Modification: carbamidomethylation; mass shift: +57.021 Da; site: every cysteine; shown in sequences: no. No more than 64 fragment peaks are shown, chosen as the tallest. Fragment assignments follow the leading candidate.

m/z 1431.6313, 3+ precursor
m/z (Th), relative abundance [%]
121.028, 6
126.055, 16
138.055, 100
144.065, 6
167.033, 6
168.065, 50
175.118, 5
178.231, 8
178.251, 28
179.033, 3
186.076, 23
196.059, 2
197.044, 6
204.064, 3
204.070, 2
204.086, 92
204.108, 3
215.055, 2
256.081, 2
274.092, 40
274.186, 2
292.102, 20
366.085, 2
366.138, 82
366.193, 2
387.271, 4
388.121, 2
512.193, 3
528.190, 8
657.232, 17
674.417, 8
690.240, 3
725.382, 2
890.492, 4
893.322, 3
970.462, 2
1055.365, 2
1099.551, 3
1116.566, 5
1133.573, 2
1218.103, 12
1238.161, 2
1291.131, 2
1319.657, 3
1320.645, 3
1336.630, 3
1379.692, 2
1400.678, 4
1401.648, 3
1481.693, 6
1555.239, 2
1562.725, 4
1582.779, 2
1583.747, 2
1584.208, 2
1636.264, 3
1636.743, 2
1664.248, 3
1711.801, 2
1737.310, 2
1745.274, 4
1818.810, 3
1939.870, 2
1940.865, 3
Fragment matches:
175.118 y1 +R
274.186 y2 +V
387.271 y3 +L
674.417 y6 +STV
890.492 y8 +TD
1133.573 y10 +NE
725.382 b7
138.055 oxonium HexNAc fragment
144.065 oxonium HexNAc fragment
168.065 oxonium HexNAc-2H2O
186.076 oxonium HexNAc-H2O
204.086 oxonium HexNAc
274.092 oxonium NeuAc-H2O
292.102 oxonium NeuAc
366.138 oxonium HexHexNAc
512.193 oxonium HexHexNAcFuc
528.190 oxonium Hex2HexNAc
657.232 oxonium HexHexNAcNeuAc
1319.657 Y2(2+)
1400.678 Y3(2+)
1481.693 Y4(2+)
1562.725 Y5(2+)
Plausible peptides:
1. LDAPTNLQFVN(HexNAc4Hex5Fuc1NeuAc1)ETDSTVLVR via the M+1 peak (0.90)
Modified residues: an N-glycan of composition HexNAc4Hex5Fuc1NeuAc1 on N11
Calculated monoisotopic mass: 4290.8783 Da
Matched intensity: 74%
Observed mass: 4291.872 Da (M+1 peak)
Residues the ladder does not order: L1-L7, Q8-V10, N11-E12, T13-D14, S15-V17

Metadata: This one is from Homo sapiens. Sample details: material: blood plasma, purified IgG; clinical group: benign prostatic hyperplasia; extract: HILIC N-glycopeptide enrichment. Proteolysis was carried out with trypsin. Peptides were fragmented with HCD and the spectra were recorded on Orbitrap Fusion Lumos.